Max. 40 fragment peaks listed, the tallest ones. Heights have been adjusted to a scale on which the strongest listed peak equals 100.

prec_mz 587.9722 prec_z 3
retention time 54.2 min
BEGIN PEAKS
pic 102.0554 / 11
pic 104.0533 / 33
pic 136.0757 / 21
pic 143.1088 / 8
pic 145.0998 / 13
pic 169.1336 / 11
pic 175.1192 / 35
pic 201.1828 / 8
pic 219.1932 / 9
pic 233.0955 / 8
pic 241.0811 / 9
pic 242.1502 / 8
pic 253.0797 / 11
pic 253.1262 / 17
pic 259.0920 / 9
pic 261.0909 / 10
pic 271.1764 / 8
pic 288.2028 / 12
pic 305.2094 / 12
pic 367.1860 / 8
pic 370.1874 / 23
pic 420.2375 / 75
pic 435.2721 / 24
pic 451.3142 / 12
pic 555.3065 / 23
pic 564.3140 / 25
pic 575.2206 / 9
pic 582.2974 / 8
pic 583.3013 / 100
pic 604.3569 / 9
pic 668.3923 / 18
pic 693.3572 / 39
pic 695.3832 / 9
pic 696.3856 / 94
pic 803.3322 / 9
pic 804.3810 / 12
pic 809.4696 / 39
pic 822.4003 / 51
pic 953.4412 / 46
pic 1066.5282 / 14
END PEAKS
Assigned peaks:
m/z 175.1192: y1 +R
m/z 288.2028: y2 +I
m/z 435.2721: y3 +F
m/z 564.3140: y4 +E
m/z 693.3572: y5 +E
m/z 822.4003: y6 +E
m/z 953.4412: y7 +M
m/z 1066.5282: y8 +L
m/z 420.2375: b1 +[iTRAQ8plex]-D
m/z 583.3013: b2 +Y
m/z 696.3856: b3 +L
m/z 809.4696: b4 +L
m/z 271.1764: y2-NH3
m/z 555.3065: a2
m/z 668.3923: a3
m/z 582.2974: precursor-NH3+++
m/z 233.0955: ME-CO internal
m/z 241.0811: EE-H2O internal
m/z 259.0920: EE internal
m/z 261.0909: ME internal
m/z 102.0554: immonium E
m/z 104.0533: immonium M
m/z 136.0757: immonium Y
Candidates:
1. [iTRAQ8plex]-DYLLMEEEFIR (99%)
Precursor mass error: -0.8 ppm
Explained intensity: 79%
Backbone bonds with an ion: 10 of 10
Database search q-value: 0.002
Species: Penaeus vannamei
Observed mass: 1760.895 Da
Residues the ladder does not order: none

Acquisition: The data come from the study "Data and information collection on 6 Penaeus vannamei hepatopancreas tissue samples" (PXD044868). Derived from Penaeus vannamei. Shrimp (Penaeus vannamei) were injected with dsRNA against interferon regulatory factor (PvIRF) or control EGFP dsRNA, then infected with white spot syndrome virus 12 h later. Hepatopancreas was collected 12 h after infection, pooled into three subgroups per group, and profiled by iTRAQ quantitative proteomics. Sample conditions: material: hepatopancreas; treatment: white spot syndrome virus infection; time: 12 h post infection. The proteins were cleaved with trypsin. The data come from Q Exactive HF.